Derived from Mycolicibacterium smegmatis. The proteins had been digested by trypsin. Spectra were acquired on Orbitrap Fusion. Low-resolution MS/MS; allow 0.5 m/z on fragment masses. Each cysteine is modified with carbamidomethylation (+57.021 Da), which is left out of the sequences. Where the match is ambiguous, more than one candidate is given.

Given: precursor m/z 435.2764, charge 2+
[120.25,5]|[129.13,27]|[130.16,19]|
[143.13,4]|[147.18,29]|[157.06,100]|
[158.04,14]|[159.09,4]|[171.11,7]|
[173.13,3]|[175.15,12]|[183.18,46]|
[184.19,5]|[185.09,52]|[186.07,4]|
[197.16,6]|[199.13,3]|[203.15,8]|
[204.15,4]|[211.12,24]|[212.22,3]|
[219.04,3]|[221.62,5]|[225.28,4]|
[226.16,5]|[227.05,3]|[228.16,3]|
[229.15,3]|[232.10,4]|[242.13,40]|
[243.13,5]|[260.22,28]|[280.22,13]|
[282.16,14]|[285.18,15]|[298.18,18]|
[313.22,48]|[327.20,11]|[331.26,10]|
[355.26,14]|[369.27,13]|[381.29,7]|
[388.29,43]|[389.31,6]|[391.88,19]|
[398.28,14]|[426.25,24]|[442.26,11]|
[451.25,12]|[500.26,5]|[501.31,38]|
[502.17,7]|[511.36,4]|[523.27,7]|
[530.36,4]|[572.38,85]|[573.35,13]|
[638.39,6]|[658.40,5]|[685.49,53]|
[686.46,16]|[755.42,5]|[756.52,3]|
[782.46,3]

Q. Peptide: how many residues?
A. It has 9 residues.

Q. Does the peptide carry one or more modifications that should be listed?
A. No.

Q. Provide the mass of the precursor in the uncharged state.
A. 868.538 Da, the result of (m/z minus 1.00728) times 2.

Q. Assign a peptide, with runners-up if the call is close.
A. SPLAIGALK
Match confidence: 99%

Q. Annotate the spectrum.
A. y1 +K 147.18 | y2 +L 260.22 | y3 +A 331.26 | y4 +G 388.29 | y5 +I 501.31 | y6 +A 572.38 | y7 +L 685.49 | y8 +P 782.46 | y8 2+ 391.88 | b2 +SP 185.09 | b3 +L 298.18 | b4 +A 369.27 | y1-H2O 129.13 | y2-H2O 242.13 | y3-H2O 313.22 | b3-H2O 280.22 | a2 157.06 | a6 511.36 | precursor-H2O 2+ 426.25 | y4 M+1 389.31 | y5 M+1 502.17 | y6 M+1 573.35 | y7 M+1 686.46

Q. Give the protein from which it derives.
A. 1,4-Dihydroxy-2-naphthoate synthase (MSMEI_4015, I7FP41), residues 199 to 207.

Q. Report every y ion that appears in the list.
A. y1, y2, y3, y4, y5, y6, y7 and y8.

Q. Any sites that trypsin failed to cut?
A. It has none.